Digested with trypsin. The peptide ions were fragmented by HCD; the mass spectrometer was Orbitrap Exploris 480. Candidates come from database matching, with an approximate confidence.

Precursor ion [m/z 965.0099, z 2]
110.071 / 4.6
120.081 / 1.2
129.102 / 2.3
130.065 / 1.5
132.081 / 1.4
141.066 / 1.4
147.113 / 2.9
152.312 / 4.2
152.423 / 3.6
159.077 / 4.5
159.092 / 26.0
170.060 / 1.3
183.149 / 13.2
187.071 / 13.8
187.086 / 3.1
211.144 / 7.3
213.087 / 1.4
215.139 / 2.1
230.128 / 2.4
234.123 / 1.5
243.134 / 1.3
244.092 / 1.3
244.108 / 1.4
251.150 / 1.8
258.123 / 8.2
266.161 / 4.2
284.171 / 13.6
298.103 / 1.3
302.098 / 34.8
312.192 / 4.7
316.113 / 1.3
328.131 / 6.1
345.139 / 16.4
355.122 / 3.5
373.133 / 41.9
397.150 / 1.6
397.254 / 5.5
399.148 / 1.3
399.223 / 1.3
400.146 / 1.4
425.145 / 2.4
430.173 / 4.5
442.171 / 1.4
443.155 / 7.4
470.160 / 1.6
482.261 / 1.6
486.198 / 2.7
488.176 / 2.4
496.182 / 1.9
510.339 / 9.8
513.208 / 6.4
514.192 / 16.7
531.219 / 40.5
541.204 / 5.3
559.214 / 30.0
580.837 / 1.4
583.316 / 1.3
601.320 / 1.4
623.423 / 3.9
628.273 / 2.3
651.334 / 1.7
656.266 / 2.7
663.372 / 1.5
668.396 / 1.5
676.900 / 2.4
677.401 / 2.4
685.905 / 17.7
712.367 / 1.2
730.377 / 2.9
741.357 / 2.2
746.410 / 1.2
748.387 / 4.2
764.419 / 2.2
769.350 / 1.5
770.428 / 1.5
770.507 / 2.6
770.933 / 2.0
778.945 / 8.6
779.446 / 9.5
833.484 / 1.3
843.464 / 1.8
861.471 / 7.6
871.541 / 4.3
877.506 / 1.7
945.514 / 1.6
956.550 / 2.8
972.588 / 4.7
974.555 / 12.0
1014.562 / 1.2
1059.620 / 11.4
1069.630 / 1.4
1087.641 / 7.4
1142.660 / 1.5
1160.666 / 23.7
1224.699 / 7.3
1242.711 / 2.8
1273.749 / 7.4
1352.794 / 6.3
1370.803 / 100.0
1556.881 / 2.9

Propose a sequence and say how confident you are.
{"GEDAWPITSTTFILIHK": 0.99}

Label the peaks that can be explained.
1370.803 (y12+), 373.133 (b4+), 531.219 (a5+), 302.098 (b3+), 559.214 (b5+), 159.092 (imm W), 1160.666 (y10+), 685.905 (y12++), 345.139 (a4+), 187.071 (b2+), 284.171 (y2+), 183.149 (internal PI-CO), 1059.620 (y9+), 510.339 (y4+), 779.446 (y13++ 13C), 778.945 (y13++), 258.123 (internal AW), 1273.749 (y11+), 211.144 (internal PI), 1352.794 (y12-H2O+), 397.254 (y3+), 541.204 (b5-H2O+), 972.588 (y8+), 312.192 (internal PIT), 110.071 (imm H), 159.077 (a2+), 871.541 (y7+), 266.161 (y2-H2O+), 623.423 (y5+), 355.122 (b4-H2O+), 1556.881 (y13+), 147.113 (y1+), 656.266 (b6+), 677.401 (y12-H2O++ 13C), 230.128 (internal AW-CO), 676.900 (y12-H2O++), 628.273 (a6+), 129.102 (y1-H2O+), 741.357 (a7+), 215.139 (internal IT), 770.933 (y13-NH3++ 13C), 251.150 (internal IH), 770.428 (y13-NH3++), 1142.660 (y10-H2O+), 769.350 (b7+), 580.837 (y10++), 601.320 (internal PITSTT), 316.113 (internal EDA), 399.223 (internal PITS), 298.103 (internal EDA-H2O), 120.081 (imm F)